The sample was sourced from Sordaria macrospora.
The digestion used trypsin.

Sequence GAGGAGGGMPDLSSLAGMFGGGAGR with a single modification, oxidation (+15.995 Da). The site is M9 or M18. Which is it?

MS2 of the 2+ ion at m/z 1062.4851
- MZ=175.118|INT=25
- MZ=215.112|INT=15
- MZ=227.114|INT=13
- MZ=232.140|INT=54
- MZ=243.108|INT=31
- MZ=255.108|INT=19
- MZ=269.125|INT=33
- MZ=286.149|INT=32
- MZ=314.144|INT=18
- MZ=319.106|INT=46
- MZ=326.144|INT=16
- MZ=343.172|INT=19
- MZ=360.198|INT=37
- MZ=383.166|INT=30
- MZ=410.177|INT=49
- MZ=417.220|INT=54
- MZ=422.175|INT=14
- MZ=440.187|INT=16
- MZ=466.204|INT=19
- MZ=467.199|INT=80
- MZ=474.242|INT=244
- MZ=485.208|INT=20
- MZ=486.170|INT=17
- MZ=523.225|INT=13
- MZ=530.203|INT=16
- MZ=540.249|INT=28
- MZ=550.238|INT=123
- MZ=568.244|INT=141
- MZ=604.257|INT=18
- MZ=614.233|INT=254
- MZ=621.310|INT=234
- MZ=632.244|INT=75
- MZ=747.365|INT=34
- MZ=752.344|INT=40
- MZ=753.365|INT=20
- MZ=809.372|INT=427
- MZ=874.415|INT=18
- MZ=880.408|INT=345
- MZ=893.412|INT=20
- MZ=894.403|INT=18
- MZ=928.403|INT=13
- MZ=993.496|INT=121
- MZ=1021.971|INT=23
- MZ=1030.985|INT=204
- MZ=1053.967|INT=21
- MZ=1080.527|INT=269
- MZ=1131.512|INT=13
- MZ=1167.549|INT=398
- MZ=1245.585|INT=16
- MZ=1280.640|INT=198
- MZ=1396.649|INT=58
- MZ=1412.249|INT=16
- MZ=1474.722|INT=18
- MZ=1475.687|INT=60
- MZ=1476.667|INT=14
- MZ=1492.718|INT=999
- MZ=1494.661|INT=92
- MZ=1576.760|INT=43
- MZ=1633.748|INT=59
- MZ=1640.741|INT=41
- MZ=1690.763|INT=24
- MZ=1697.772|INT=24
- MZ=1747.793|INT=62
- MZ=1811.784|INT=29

Localized to M9: GAGGAGGGM[Oxidation]PDLSSLAGMFGGGAGR. Checked against y9 at 809.372, y13 at 1167.549 and y16 at 1492.718: M9 fits, no fit for M18.

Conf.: very strong
Peak assignments: 175.118: y1 | 232.140: y2 | 360.198: y4 | 417.220: y5 | 474.242: y6 | 621.310: y7 | 752.344: y8 | 809.372: y9 | 880.408: y10 | 993.496: y11 | 1080.527: y12 | 1167.549: y13 | 1280.640: y14 | 1492.718: y16 | 243.108: b4 | 314.144: b5 | 485.208: b8 | 632.244: b9 | 215.112: y2-17 | 286.149: y3-17 | 343.172: y4-17 | 1474.722: y16-18 | 1475.687: y16-17 | 410.177: b7-18 | 467.199: b8-18 | 568.244: b9-64 | 614.233: b9-18 | 893.412: b12-64 | 1053.967: p-17^2 | 319.106: internal GGGM[Oxidation]